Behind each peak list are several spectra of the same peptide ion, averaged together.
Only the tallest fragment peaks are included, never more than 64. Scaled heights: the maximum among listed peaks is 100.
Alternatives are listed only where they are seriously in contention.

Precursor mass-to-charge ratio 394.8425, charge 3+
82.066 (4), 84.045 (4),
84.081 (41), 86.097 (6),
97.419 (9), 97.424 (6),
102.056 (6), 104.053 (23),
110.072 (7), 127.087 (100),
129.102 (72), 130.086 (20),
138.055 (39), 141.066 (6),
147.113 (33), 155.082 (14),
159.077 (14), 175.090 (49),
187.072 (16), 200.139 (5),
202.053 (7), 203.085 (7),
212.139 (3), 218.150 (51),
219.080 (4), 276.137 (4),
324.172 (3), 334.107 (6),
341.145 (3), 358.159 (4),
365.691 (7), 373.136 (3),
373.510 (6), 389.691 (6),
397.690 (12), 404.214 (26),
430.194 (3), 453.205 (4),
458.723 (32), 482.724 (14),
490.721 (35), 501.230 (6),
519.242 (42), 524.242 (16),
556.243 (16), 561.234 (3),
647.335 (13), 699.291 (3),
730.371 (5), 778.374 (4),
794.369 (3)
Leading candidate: AM[Oxidation]GEMKN[Deamidated]GEAK [favoured, 75%] or AMGEM[Oxidation]KN[Deamidated]GEAK [outside chance, 20%]
Source protein: Pole-localizer protein TmaR (tmaR, P0A8M6)
Location: 99-109
Organism: Escherichia coli
Peak assignments (best match):
ion	m/z
y1	147.113
y2	218.150
y4	404.214
y5	519.242
y6	647.335
y6(2+)	324.172
y7	778.374
y7(2+)	389.691
y9(2+)	482.724
y10(2+)	556.243
b2	219.080
y1-H2O	129.102
y1-NH3	130.086
y2-H2O	200.139
y5-H2O	501.230
y10-CH4SO(2+)	524.242
b2-CH4SO	155.082
b4-CH4SO	341.145
precursor-CH4SO(3+)	373.510
internal-M[Oxidation]GE	334.107
internal-N[Deamidated]GEA	373.136
internal-KN[Deamidated]GE	430.194
imm. E-H2O	84.045
imm. K-NH3	84.081
imm. E	102.056
imm. M	104.053

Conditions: The biological source of the sample is Escherichia coli. These are HCD spectra.